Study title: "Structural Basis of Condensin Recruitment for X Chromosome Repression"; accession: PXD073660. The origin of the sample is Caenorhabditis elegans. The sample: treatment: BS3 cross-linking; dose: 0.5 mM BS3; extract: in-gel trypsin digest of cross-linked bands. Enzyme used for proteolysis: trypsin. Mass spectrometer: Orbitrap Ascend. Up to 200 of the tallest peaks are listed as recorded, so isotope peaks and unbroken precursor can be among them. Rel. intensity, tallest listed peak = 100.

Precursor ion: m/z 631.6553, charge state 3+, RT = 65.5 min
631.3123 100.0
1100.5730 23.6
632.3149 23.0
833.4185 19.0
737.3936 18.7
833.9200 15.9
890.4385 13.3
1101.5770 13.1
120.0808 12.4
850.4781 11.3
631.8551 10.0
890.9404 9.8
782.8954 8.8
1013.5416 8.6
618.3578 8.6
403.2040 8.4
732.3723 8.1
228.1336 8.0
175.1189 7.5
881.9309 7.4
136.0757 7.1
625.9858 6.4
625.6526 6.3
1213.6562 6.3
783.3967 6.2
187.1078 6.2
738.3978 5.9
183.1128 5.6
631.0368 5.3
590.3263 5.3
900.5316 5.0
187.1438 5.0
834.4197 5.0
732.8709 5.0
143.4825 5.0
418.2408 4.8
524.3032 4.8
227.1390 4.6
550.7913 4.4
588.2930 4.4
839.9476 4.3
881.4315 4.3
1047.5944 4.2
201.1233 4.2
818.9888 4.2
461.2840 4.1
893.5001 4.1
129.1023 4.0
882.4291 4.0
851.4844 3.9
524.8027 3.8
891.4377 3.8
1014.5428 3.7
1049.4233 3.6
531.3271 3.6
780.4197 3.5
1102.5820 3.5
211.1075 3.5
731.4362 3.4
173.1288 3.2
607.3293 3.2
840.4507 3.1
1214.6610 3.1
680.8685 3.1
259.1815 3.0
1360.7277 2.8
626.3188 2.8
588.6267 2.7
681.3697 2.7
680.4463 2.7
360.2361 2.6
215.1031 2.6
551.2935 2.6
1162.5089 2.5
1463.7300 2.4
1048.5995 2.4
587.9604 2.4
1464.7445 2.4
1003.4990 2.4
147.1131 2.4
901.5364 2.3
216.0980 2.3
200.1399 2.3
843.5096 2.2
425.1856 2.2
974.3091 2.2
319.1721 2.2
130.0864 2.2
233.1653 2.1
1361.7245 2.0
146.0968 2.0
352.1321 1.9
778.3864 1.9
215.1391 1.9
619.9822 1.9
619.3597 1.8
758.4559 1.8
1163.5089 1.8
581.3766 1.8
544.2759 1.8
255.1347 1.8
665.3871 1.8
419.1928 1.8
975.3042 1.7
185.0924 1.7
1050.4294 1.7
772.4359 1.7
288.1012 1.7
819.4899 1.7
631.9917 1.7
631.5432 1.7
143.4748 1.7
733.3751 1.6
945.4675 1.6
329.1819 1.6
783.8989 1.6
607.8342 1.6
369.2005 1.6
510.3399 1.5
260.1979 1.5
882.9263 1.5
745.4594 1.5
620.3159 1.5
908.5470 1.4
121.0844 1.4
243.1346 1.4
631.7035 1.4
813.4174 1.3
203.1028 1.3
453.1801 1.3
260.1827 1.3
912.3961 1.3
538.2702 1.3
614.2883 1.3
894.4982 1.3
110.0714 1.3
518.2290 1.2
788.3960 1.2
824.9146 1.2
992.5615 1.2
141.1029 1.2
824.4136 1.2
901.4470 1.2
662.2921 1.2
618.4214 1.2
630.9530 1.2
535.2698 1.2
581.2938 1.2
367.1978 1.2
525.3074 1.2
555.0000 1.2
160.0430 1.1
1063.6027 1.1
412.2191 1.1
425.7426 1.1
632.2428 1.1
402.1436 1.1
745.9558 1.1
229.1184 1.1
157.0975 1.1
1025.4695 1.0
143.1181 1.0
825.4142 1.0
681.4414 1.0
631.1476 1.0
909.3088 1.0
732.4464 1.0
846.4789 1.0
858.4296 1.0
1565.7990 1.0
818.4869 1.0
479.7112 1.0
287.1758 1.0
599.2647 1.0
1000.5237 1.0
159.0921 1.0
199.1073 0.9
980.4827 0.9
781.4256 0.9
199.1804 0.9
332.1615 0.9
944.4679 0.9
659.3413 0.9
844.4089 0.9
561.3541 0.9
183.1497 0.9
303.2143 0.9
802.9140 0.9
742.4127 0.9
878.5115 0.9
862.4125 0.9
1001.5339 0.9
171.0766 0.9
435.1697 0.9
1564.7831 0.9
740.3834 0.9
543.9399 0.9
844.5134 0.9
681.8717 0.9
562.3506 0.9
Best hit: INTTCFISYIFETGKR (0.99)
Theoretical neutral mass: 1891.9502 Da | Intensity explained: 48% | Source protein: Condensin complex subunit capg-1 (capg-1, G5EFJ4) | Location: 197-212
Fragment matches: 175.12 = y1, 303.21 = y2, 360.24 = y3, 461.28 = y4, 590.33 = y5, 737.39 = y6, 369.20 = y6++, 850.48 = y7, 425.74 = y7++, 1013.54 = y8, 1100.57 = y9, 550.79 = y9++, 1213.66 = y10, 607.33 = y10++, 1360.73 = y11, 680.87 = y11++, 1463.73 = y12, 732.37 = y12++, 1564.78 = y13, 782.90 = y13++, 833.42 = y14++, 890.44 = y15++, 228.13 = b2, 329.18 = b3, 824.41 = y14-H2O++, 881.43 = y15-H2O++, 881.93 = y15-NH3++, 211.11 = b2-NH3, 412.22 = b4-H2O, 662.29 = b6-H2O, 862.41 = b8-H2O, 1025.47 = b9-H2O, 200.14 = a2, 625.65 = precursor-H2O+++, 173.13 = int(IS-CO), 183.11 = int(IS-H2O), 185.09 = int(TT-H2O), 201.12 = int(IS), 203.10 = int(TT), 216.10 = int(NT), 352.13 = int(TCF), 453.18 = int(TTCF), 120.08 = immonium F, 136.08 = immonium Y, 121.08 = immonium F M+1, 551.29 = y9++ M+1, 607.83 = y10++ M+1, 625.99 = precursor-H2O+++ M+1, 626.32 = precursor-H2O+++ M+2, 681.37 = y11++ M+1, 681.87 = y11++ M+2, 732.87 = y12++ M+1, 733.38 = y12++ M+2, 738.40 = y6 M+1, 783.40 = y13++ M+1, 783.90 = y13++ M+2, 824.91 = y14-H2O++ M+1, 825.41 = y14-H2O++ M+2, 833.92 = y14++ M+1, 834.42 = y14++ M+2, 851.48 = y7 M+1, 882.43 = y15-NH3++ M+1, 882.93 = y15-NH3++ M+2, 890.94 = y15++ M+1, 891.44 = y15++ M+2, 1014.54 = y8 M+1, 1101.58 = y9 M+1, 1102.58 = y9 M+2, 1214.66 = y10 M+1, 1361.72 = y11 M+1, 1464.74 = y12 M+1, 1565.80 = y13 M+1